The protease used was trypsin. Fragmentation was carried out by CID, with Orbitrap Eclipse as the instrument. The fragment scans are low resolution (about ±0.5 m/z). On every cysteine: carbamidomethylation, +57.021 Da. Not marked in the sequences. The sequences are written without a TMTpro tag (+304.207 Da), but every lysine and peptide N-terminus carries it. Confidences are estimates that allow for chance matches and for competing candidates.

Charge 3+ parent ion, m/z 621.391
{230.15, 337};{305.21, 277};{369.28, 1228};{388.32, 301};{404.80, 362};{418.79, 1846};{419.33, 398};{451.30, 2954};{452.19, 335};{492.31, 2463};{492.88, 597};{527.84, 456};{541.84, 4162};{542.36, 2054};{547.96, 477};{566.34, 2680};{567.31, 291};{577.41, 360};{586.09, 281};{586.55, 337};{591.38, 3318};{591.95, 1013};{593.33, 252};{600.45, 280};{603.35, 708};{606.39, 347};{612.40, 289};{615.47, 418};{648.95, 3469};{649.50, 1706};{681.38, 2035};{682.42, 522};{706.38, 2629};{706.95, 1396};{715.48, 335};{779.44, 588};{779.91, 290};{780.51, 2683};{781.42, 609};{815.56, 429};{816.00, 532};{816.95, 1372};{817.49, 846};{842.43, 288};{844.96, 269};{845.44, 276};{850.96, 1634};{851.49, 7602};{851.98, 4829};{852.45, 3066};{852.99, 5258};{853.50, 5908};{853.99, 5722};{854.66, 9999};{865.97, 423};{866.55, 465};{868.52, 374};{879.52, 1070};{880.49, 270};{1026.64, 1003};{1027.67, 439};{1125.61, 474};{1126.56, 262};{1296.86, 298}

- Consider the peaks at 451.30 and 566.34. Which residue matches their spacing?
  The step is 115.04; aspartate (D) has residue mass 115.03 and matches it.

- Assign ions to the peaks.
  b4^2+	541.84
b6^2+	648.95
b5^2+	591.38
y1	451.30
y4	780.51
y2	566.34
b7^2+	706.38
b3^2+	492.31
y3	681.38
b2^2+	418.79
b1^2+	369.28
y5	879.52
y6	1026.64
y4 isotope	781.42
y3 isotope	682.42
y7	1125.61
y6 isotope	1027.67
y1 isotope	452.19
b6	1296.86
y2 isotope	567.31
y5 isotope	880.49
y7 isotope	1126.56

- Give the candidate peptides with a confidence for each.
  KVFVVDDK
Assignment confidence: 99%